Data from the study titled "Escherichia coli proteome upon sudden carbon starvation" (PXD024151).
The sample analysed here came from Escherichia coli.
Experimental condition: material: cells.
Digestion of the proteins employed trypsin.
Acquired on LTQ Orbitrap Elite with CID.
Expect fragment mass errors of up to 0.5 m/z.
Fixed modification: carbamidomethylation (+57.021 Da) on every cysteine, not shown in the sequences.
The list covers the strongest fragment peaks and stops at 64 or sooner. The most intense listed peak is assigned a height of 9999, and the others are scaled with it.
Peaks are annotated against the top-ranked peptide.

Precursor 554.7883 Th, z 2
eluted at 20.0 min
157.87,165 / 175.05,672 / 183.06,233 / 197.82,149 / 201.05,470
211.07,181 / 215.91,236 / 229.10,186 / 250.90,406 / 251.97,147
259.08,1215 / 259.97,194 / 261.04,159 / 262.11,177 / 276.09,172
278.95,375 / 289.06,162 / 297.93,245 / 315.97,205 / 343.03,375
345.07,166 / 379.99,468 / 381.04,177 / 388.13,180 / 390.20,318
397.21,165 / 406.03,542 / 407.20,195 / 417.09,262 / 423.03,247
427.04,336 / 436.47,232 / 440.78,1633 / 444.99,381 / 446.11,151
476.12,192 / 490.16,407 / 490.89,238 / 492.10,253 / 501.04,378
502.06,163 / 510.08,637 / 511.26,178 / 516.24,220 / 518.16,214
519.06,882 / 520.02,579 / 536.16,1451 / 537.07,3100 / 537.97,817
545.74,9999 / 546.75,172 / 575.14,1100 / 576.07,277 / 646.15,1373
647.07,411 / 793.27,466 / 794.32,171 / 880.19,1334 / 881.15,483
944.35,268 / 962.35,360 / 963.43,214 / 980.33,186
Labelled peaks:
a2: 201.05
b3-H2O: 297.93
b3: 315.97
y3: 390.20
y8 2+: 440.78
b4-H2O: 444.99
b4-H2O 13C: 446.11
y9 2+: 490.16
y4-NH3: 501.04
y4-NH3 13C: 502.06
b5-H2O: 516.24
y4: 518.16
p-H2O 2+: 545.74
y5: 575.14
y5 13C: 576.07
y6: 646.15
y6 13C: 647.07
y7: 793.27
y7 13C: 794.32
y8: 880.19
y8 13C: 881.15
b9-H2O: 944.35
Top candidate: EVSFAGQKDK (confidence 99%)
PTMs: none; Molecular formula: C48H77N13O17; Monoisotopic mass: 1107.5560 Da; Error: +5.4 ppm; Intensity explained: 54%; Bond coverage: 7 of 9; From protein: tRNA pseudouridine synthase D (truD, Q8X7Y6); Residues: 72-81; Species: Escherichia coli; Measured neutral mass: 1107.562 Da